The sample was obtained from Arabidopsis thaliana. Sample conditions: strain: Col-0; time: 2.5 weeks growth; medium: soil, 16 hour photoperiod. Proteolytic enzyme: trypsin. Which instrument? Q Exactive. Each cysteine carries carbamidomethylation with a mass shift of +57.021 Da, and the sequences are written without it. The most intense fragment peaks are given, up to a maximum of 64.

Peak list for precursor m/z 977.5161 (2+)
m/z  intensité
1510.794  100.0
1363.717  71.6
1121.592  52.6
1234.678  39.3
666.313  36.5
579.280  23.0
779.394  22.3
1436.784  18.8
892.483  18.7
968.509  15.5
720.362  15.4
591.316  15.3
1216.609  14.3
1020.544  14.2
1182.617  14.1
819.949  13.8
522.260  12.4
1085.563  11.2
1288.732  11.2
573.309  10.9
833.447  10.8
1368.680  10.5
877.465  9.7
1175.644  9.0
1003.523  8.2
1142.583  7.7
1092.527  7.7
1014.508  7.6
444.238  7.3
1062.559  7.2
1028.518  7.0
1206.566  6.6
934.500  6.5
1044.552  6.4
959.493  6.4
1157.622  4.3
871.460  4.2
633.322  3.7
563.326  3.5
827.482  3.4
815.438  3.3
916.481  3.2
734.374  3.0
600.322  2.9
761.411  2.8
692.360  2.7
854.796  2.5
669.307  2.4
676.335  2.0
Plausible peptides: {"SLDKFELTQLLSGPYDK": "99%"}
Mods: none; Formula: C89H140N20O29; Calculated mass: 1953.0095 Da; Precursor error: +4.2 ppm; Backbone bonds with an ion: 12 of 16; Measured neutral mass: 1953.018 Da
Explained peaks: 522.260 (y4), 563.326 (a5), 573.309 (b5-18), 579.280 (y5), 591.316 (b5), 666.313 (y6), 720.362 (b6), 779.394 (y7), 815.438 (b7-18), 819.949 (y14^2), 833.447 (b7), 877.465 (y15^2), 892.483 (y8), 916.481 (b8-18), 934.500 (b8), 968.509 (p-18^2), 1003.523 (y9-17), 1020.544 (y9), 1044.552 (b9-18), 1062.559 (b9), 1121.592 (y10), 1157.622 (b10-18), 1175.644 (b10), 1234.678 (y11), 1288.732 (b11), 1363.717 (y12), 1510.794 (y13)